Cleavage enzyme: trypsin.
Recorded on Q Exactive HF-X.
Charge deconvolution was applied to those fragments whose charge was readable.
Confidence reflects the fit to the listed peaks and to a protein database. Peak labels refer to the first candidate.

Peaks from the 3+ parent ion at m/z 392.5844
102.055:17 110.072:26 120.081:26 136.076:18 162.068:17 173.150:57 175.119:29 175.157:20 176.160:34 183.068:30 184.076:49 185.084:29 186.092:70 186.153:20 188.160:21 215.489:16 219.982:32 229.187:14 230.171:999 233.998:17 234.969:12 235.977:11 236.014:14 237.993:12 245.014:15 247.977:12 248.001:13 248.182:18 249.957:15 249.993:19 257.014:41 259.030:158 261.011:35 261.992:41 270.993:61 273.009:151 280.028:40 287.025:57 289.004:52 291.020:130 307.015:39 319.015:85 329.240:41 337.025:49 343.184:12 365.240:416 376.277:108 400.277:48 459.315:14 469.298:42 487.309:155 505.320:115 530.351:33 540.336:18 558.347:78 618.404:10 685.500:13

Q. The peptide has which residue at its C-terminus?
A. The residue is lysine (K).

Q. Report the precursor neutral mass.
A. M = (m/z − 1.00728) × 3 = 1174.731 Da.

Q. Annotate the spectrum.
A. 376.28 (y1) | 505.32 (y2) | 618.40 (y3) | 329.24 (b1) | 400.28 (b2) | 487.31 (b3) | 558.35 (b4) | 469.30 (b3-H2O) | 540.34 (b4-H2O) | 459.32 (a3) | 530.35 (a4) | 102.06 (Imm-E) | 230.17 (cleaved tag)

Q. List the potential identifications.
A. [TMT6plex]-VASALEK[TMT6plex] - 99%

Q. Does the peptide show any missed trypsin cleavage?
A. Zero missed sites.

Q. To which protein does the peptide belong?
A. Myc-associated zinc finger protein (MAZ, P56270), residues 176 to 182; the same sequence is also encoded elsewhere (other genes: 1).

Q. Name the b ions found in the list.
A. b1, b2, b3 and b4.

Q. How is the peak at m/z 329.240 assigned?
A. You are looking at b1 at m/z 329.240, which corresponds to the first residue (V), charge 1+.